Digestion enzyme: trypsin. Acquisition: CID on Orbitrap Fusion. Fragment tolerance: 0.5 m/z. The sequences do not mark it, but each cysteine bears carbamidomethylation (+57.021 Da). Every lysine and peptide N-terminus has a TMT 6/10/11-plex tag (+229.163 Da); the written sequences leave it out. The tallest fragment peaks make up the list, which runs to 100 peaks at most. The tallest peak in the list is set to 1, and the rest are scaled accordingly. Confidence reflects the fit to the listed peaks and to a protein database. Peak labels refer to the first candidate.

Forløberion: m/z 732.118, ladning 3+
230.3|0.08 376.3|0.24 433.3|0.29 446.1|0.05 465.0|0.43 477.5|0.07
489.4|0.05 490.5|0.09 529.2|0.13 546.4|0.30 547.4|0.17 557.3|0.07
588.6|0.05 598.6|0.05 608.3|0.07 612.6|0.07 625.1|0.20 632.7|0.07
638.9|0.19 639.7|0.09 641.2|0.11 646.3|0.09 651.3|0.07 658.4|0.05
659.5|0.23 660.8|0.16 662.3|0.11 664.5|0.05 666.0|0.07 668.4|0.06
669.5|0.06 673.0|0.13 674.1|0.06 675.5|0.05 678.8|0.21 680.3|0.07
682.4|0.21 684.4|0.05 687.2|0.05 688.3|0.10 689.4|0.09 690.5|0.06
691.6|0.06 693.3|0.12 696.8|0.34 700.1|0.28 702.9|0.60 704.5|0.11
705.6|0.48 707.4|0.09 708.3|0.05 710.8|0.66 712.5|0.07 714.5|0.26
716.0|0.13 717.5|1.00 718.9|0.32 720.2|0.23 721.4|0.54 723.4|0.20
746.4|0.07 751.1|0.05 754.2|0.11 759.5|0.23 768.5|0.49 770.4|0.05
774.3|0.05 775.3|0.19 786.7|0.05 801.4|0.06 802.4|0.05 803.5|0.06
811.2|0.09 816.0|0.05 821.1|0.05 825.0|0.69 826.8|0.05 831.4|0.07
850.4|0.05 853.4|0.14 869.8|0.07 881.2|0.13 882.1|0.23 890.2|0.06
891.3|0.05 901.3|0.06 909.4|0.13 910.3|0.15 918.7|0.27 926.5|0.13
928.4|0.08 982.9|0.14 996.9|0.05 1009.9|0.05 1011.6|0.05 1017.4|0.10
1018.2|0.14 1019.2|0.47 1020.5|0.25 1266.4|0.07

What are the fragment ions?
376.3: y1+
433.3: y2+
465.0: b4++
529.2: b5++
546.4: y3+
638.9: b7++
659.5: y4+
682.4: b8++ or y11-H2O++
691.6: y11++
759.5: b10-H2O++
768.5: b10++
825.0: b11++
910.3: b13++
918.7: y7+
926.5: y13++

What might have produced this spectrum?
LLKDQGYSTALIGK
Est. probability: 99%